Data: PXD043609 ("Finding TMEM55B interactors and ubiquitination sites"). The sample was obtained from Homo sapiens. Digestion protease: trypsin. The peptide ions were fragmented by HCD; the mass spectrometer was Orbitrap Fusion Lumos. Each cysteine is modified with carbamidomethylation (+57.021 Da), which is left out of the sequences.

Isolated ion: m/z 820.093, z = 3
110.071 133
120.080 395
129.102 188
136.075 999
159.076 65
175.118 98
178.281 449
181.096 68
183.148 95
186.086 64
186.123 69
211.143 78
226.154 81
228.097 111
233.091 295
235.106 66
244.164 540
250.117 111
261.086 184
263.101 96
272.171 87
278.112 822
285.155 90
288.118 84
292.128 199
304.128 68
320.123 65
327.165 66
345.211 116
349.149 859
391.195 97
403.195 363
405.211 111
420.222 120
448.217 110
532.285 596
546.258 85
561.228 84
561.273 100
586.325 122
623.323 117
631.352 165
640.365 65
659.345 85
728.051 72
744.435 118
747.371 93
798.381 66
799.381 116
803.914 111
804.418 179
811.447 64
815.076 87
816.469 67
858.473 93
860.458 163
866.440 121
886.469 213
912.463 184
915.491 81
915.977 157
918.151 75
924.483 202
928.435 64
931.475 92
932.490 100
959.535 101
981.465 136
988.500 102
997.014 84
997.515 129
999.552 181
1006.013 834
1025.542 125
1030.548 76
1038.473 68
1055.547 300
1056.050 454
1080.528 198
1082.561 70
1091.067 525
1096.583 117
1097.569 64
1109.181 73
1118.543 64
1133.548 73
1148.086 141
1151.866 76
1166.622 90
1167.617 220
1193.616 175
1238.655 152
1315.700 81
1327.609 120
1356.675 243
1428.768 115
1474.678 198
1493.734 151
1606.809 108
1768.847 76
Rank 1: YNAVYQILHYLVDKDFMTPK - 90%
Mods: none
Calculated monoisotopic mass: 2457.2403 Da
Intensity explained: 59%
Backbone bonds with an ion: 16 of 19
Source protein: Protein dispatched homolog 1 (DISP1, Q96F81)
Position in protein: 421-440
Neutral mass: 2457.257 Da
Order not fixed by the main ion series: K14-D15, F16-M17, P19-K20
Peak labels:
110.071  imm(H)
120.080  imm(F)
129.102  y1-H2O
136.075  imm(Y)
186.086  internal-NA
226.154  y2-H2O
235.106  internal-DF-CO
244.164  y2
250.117  a2
261.086  b2-NH3
263.101  internal-DF
278.112  b2
285.155  internal-NAV
292.128  internal-YQ
345.211  y3
349.149  b3
391.195  internal-VYQ
405.211  internal-YQI
420.222  a4
448.217  b4
623.323  y5
747.371  y12^2
803.914  y13^2
804.418  y13^2+i
860.458  y14^2
866.440  y7
915.977  y15-NH3^2
924.483  y15^2
981.465  y8
997.014  y16-H2O^2
997.515  y16-H2O^2+i
1006.013  y16^2
1055.547  y17^2
1056.050  y17^2+i
1080.528  y9
1082.561  y18-NH3^2
1091.067  y18^2
1148.086  y19^2
1193.616  y10
1356.675  y11
1493.734  y12
1606.809  y13